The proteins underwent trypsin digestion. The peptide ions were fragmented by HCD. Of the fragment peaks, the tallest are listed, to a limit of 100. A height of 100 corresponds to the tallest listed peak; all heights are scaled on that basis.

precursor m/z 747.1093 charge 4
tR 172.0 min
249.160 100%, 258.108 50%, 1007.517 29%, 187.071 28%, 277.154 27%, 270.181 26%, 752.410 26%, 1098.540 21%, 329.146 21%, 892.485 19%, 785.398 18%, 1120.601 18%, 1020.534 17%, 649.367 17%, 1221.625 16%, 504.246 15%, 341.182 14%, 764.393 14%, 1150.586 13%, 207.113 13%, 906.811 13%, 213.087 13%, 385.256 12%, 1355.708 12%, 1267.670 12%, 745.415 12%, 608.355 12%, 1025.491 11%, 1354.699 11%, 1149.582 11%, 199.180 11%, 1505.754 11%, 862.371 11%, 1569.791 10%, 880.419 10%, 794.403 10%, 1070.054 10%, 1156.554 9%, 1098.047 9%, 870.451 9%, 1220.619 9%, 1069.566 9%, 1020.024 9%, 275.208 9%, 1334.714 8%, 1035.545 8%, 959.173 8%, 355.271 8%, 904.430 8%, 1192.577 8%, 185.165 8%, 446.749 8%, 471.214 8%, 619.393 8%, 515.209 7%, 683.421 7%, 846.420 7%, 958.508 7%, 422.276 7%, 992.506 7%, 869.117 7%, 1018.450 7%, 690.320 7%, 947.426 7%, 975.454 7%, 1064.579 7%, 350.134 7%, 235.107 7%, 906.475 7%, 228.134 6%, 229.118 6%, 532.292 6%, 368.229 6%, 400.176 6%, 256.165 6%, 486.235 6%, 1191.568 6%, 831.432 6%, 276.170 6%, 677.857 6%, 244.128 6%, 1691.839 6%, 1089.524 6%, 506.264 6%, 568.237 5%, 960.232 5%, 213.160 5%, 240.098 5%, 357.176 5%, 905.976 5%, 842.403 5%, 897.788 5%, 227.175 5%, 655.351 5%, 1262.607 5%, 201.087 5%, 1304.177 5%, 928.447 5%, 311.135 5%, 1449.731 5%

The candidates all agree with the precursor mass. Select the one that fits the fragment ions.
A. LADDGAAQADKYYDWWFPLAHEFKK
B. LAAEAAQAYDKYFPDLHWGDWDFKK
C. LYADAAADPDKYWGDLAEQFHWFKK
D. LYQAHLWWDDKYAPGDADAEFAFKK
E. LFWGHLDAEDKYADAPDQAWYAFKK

C. The b and y ion matches total 2 for A, 4 for B, 14 for C, 5 for D and 3 for E.

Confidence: confident
Ions assigned:
m/z 275.208: y2
m/z 422.276: y3
m/z 608.355: y4
m/z 745.415: y5
m/z 892.485: y6
m/z 446.749: y6^2
m/z 1020.534: y7
m/z 1149.582: y8
m/z 1220.619: y9
m/z 1505.754: y12
m/z 1691.839: y13
m/z 846.420: y13^2
m/z 1098.047: y17^2
m/z 277.154: b2
m/z 1089.524: y17-NH3^2
m/z 249.160: a2
m/z 258.108: internal ADA
m/z 311.135: internal AEQ-H2O
m/z 329.146: internal AEQ
m/z 341.182: internal PDK
m/z 350.134: internal YAD
m/z 357.176: internal GDLA
m/z 471.214: internal FHW
m/z 504.246: internal PDKY
m/z 690.320: internal PDKYW
m/z 1098.540: y17^2 iso1
m/z 1150.586: y8 iso1